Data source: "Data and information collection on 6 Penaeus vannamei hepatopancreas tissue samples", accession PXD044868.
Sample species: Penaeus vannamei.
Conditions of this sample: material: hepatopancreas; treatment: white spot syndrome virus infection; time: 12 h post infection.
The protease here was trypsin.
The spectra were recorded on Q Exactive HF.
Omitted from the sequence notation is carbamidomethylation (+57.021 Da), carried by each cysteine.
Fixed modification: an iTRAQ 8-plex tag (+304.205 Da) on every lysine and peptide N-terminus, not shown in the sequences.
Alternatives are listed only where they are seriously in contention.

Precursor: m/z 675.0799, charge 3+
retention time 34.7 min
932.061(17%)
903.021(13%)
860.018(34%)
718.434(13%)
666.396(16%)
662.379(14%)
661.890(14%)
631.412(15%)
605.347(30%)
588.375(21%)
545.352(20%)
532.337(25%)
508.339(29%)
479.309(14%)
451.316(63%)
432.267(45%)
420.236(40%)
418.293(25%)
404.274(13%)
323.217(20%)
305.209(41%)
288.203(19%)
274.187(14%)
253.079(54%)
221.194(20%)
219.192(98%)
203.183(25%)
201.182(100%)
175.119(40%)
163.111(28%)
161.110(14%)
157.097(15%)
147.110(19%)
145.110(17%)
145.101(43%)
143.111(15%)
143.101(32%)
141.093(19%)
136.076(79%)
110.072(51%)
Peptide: DIEKDLLHK (prob. 0.99)
PTMs: only the fixed ones
Elemental formula: C70[13C]21H155N22[15N]3O25
Calculated monoisotopic mass: 2022.2242 Da
Error: -3.1 ppm
Share of listed intensity explained: 22%
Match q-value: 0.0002
Protein match: Enoyl-CoA delta isomerase 2 (C7M84_006461, A0A423TEU8)
Position in protein: 130-138
Measured neutral mass: 2022.218 Da
Stretches of unproven order: I2-D5
Annotation: 110.072 = imm(H); 305.209 = intact tag; 420.236 = b1; 451.316 = y1; 588.375 = y2; 605.347 = b5²⁺; 661.890 = b6²⁺; 718.434 = b7²⁺